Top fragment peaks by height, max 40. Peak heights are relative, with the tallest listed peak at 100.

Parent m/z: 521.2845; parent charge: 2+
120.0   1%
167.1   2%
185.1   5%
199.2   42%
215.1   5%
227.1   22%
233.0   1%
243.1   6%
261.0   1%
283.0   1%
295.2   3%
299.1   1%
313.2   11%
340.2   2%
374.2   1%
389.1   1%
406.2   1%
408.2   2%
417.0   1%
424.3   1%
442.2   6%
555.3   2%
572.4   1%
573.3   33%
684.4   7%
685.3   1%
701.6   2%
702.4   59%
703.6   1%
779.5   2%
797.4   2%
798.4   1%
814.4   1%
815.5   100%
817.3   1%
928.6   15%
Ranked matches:
1. LLIEMEQR[Label:13C(6)15N(4)] | 0.99
Modifications: a heavy SILAC label on R8
Formula: C38[13C]6H78N8[15N]4O14S
Monoisotopic mass: 1040.5564 Da
Matched intensity: 89%
Backbone bonds with an ion: 7 of 7
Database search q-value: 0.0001
Taxon: Homo sapiens
Measured neutral mass: 1040.554 Da
Stretches of unproven order: none
Interpreted peaks:
815.5	y6
702.4	y5
199.2	a2
573.3	y4
227.1	b2
928.6	y7
313.2	y2
684.4	y5-H2O
442.2	y3
185.1	y1
295.2	y2-H2O
797.4	y6-H2O
167.1	y1-H2O

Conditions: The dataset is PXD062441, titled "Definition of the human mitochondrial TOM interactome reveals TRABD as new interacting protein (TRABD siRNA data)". Species: Homo sapiens. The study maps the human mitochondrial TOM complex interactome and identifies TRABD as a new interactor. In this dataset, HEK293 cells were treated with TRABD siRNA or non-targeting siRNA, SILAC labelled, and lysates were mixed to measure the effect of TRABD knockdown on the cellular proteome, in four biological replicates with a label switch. Proteolysis: trypsin. The measurements used Orbitrap Ascend as the mass spectrometer and HCD for fragmentation. Fragment masses are of low resolution, good to about 0.5 m/z.